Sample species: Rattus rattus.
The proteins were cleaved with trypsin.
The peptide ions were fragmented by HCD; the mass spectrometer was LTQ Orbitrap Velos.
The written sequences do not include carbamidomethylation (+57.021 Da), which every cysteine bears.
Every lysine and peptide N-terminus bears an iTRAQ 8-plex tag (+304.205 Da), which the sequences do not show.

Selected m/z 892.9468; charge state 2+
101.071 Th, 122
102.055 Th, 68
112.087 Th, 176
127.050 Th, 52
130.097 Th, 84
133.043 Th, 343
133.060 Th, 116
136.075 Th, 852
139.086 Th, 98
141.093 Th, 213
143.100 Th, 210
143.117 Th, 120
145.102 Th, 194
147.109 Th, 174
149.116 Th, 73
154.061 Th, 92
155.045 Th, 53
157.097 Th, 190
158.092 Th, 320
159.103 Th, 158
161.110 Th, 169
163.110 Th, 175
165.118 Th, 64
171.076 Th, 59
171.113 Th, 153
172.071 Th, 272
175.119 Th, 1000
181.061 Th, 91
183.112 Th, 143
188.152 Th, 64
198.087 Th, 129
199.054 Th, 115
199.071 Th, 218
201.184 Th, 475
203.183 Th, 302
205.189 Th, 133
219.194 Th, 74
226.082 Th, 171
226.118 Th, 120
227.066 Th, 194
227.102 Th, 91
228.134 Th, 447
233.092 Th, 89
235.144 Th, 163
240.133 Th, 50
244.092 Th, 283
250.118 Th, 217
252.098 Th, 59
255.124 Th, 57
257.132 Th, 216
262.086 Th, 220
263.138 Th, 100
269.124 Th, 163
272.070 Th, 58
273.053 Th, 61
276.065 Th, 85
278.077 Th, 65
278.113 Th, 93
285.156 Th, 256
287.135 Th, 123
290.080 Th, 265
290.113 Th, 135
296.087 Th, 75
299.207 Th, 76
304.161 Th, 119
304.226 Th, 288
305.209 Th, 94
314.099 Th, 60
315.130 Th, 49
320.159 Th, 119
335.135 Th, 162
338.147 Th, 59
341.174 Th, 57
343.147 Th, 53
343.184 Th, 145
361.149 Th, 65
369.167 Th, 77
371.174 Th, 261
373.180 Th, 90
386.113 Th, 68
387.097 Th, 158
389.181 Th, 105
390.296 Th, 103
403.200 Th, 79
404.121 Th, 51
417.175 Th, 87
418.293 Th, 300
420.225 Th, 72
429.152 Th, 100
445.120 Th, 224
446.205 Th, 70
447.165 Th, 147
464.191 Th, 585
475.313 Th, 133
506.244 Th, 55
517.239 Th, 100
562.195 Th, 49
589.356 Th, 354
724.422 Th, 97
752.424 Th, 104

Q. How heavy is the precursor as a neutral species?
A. 1783.879 Da; that is (m/z − 1.00728) times 2.

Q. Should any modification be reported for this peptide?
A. The answer is no.

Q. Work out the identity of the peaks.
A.
| m/z | ion |
|---|---|
| 175.12 | y1 +R |
| 304.16 | y2 +E |
| 464.19 | y3 +C |
| 517.24 | y9^2+ |
| 418.29 | b1 +L |
| 475.31 | b2 +G |
| 589.36 | b3 +N |
| 752.42 | b4 +Y |
| 158.09 | y1-NH3 |
| 287.14 | y2-NH3 |
| 447.17 | y3-NH3 |
| 562.20 | y4-NH3 |
| 724.42 | a4 |
| 228.13 | internal VGA |
| 320.16 | internal YVG |
| 335.14 | internal GNY |
| 404.12 | internal QDC |
| 101.07 | Imm-Q |
| 102.06 | Imm-E |
| 112.09 | Imm-R-NH3 |
| 133.04 | Imm-C(cam) |
| 136.08 | Imm-Y |
| 305.21 | tag ion |

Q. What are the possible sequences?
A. LGNYVGAVQDCER
Confidence: very high, 99%
Next best: -

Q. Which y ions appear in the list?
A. y1, y2, y3 and y9.

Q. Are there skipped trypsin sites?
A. None were missed.